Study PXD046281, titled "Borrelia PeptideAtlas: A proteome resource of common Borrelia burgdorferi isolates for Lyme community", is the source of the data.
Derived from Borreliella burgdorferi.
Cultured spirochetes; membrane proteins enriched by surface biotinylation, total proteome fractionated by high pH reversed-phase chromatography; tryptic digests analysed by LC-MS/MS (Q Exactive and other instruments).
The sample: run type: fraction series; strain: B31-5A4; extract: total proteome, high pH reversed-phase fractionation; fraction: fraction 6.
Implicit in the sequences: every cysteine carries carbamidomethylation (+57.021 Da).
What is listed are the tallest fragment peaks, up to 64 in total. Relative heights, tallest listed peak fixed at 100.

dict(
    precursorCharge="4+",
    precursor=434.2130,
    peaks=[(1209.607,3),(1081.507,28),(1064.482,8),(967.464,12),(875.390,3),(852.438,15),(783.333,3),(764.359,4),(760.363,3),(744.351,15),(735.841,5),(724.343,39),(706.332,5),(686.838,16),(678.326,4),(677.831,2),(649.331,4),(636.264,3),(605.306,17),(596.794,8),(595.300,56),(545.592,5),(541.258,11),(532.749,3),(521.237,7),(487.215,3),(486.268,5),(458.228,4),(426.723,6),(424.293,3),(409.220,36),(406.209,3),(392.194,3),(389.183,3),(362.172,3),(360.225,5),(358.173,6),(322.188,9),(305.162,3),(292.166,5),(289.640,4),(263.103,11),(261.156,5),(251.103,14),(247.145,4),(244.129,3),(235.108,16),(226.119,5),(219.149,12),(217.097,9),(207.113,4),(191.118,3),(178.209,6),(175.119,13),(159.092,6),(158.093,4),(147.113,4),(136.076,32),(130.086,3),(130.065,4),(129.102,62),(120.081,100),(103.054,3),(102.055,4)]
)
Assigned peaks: 175.119 = y1 +R | 322.188 = y2 +F | 409.220 = y3 +S | 595.300 = y4 +W | 724.343 = y5 +E | 852.438 = y6 +K | 426.723 = y6++ | 967.464 = y7 +N(+0.98) | 1081.507 = y8 +N | 541.258 = y8++ | 1209.607 = y9 +K | 605.306 = y9++ | 686.838 = y10++ +Y | 458.228 = y10+++ | 744.351 = y11++ +D | 545.592 = y12+++ +F | 247.145 = b2 +VF | 362.172 = b3 +D | 158.093 = y1-NH3 | 305.162 = y2-NH3 | 392.194 = y3-NH3 | 289.640 = y4-NH3++ | 706.332 = y5-H2O | 1064.482 = y8-NH3 | 532.749 = y8-NH3++ | 596.794 = y9-NH3++ | 677.831 = y10-H2O++ | 678.326 = y10-NH3++ | 735.841 = y11-NH3++ | 219.149 = a2 | 207.113 = internal-SF-CO | 217.097 = internal-SF-H2O | 235.108 = internal-SF | 244.129 = internal-N(+0.98)K | 263.103 = internal-FD | 292.166 = internal-YK | 358.173 = internal-KNN(+0.98) | 406.209 = internal-YKN | 486.268 = internal-KNN(+0.98)K | 487.215 = internal-NN(+0.98)KE | 521.237 = internal-DYKN | 102.055 = immonium E | 120.081 = immonium F | 136.076 = immonium Y | 159.092 = immonium W
Top hit: VFDYKNN(+0.98)KEWSFR, moderate; else VFDYKN(+0.98)NKEWSFR, very low
The doubt is over which residue is modified.